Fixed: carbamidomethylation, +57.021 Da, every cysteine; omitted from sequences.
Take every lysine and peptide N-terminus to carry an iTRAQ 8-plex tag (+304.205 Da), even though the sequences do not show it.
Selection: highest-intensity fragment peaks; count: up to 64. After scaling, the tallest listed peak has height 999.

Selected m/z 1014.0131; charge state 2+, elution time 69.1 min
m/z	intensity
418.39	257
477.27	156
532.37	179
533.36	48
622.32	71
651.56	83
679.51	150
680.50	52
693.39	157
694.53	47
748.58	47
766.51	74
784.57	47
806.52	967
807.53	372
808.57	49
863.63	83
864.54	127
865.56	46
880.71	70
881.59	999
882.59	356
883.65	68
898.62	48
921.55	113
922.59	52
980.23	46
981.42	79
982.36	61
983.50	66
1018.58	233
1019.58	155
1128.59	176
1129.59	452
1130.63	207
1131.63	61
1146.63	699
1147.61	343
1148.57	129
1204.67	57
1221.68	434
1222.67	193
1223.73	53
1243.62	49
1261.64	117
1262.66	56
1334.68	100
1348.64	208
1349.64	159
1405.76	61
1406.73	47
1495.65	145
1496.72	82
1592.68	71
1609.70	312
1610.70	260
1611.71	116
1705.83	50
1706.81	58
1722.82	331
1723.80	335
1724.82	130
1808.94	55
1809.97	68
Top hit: LNFSDQPDLAQW[+31.9898]TR, 85%
PTMs: dioxidation on W12; Formula: C82[13C]7H135N24[15N]O29; Error: +2.7 ppm; Precursor neutral mass: 2026.012 Da; Order not fixed by the main ion series: Q11-R14
Identified fragments: b1 (418.39) | y3-NH3 (477.27) | b2 (532.37) | b2 M+1 (533.36) | y4 (622.32) | a3 (651.56) | b3 (679.51) | b3 M+1 (680.50) | y5 (693.39) | y5 M+1 (694.53) | b4 (766.51) | y6 (806.52) | y6 M+1 (807.53) | b5-H2O (863.63) | b5-NH3 (864.54) | b5-NH3 M+1 (865.56) | b5 (881.59) | b5 M+1 (882.59) | y7 (921.55) | y7 M+1 (922.59) | y8 (1018.58) | y8 M+1 (1019.58) | y9-H2O (1128.59) | y9-NH3 (1129.59) | y9-NH3 M+1 (1130.63) | y9 (1146.63) | y9 M+1 (1147.61) | b8-NH3 (1204.67) | b8 (1221.68) | b8 M+1 (1222.67) | y10-H2O (1243.62) | y10 (1261.64) | y10 M+1 (1262.66) | b9 (1334.68) | y11 (1348.64) | y11 M+1 (1349.64) | b10 (1405.76) | b10 M+1 (1406.73) | y12 (1495.65) | y12 M+1 (1496.72) | y13-NH3 (1592.68) | y13 (1609.70) | y13 M+1 (1610.70)

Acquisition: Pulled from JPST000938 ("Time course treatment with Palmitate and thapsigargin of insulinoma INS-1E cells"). Sample organism: Rattus rattus. Proteolysis: trypsin. Acquisition: CID on LTQ Orbitrap Velos. Low-resolution MS/MS; allow 0.5 m/z on fragment masses.